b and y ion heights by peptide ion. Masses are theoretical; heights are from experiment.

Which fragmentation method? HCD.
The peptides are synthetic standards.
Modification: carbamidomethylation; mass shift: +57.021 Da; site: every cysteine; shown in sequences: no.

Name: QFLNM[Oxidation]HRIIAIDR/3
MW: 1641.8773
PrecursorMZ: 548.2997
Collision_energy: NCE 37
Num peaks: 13
175.119 999 y1
276.134 43 b2
290.146 52 y2
403.230 100 y3
428.772 142 y7++
474.267 411 y4
497.301 400 y8++
570.819 77 y9++
587.351 351 y5
627.840 181 y10++
677.377 57 b11++
684.382 227 y11++
700.435 245 y6

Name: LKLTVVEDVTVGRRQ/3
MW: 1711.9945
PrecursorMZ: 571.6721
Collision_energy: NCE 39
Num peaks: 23
147.076 96 y1
242.186 256 b2
303.178 53 y2
308.188 17 y5++
355.270 139 b3
358.712 24 y6++
408.246 699 y7++
459.279 10 y3
465.759 143 y8++
516.300 45 y4
530.281 83 y9++
579.815 277 y10++
615.369 26 y5
629.349 294 y11++
679.873 785 y12++
716.416 33 y6
736.415 999 y13++
800.462 58 y14++
815.485 47 y7
930.512 47 y8
1059.554 43 y9
1158.623 32 y10
1257.691 13 y11

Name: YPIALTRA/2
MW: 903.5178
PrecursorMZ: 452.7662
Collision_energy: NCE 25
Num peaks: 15
230.648 1 y4++
246.156 6 y2
261.123 180 b2
322.708 25 y6++
347.204 43 y3
371.235 999 y7++
374.207 61 b3
408.242 16 b7++
445.245 38 b4
460.288 138 y4
531.325 445 y5
558.329 8 b5
644.409 343 y6
659.376 2 b6
741.462 104 y7

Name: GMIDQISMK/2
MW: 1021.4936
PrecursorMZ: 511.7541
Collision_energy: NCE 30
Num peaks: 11
147.113 156 y1
189.069 290 b2
278.153 68 y2
302.153 38 b3
365.185 292 y3
417.723 89 y7++
478.269 126 y4
483.243 15 y8++
606.328 211 y5
721.355 999 y6
834.439 774 y7

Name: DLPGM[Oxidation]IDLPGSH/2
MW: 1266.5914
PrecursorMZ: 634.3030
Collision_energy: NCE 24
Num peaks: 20
156.077 27 y1
229.118 21 b2
243.109 2 y2
300.130 3 y3
326.171 2 b3
383.193 4 b4
397.183 59 y4
443.210 7 y8++
510.267 26 y5
520.247 999 y10++
530.228 31 b5
576.790 8 y11++
625.294 41 y6
643.312 17 b6
738.378 24 y7
758.339 3 b7
871.423 6 b8
885.413 9 y8
942.435 22 y9
1039.488 46 y10

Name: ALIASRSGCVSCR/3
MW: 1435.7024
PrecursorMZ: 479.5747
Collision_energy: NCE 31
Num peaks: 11
175.119 81 y1
185.128 147 b2
422.182 21 y3
491.221 21 y8++
521.250 22 y4
534.737 183 y9++
570.256 848 y10++
626.798 999 y11++
631.803 15 b12++
683.340 77 y12++
738.302 17 y6

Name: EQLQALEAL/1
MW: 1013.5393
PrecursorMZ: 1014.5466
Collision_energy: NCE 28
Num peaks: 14
132.102 19 y1
203.139 25 y2
258.108 534 b2
332.182 46 y3
371.193 379 b3
445.266 50 y4
499.251 318 b4
516.303 52 y5
570.288 999 b5
644.361 122 y6
683.372 642 b6
757.445 53 y7
812.415 414 b7
883.452 282 b8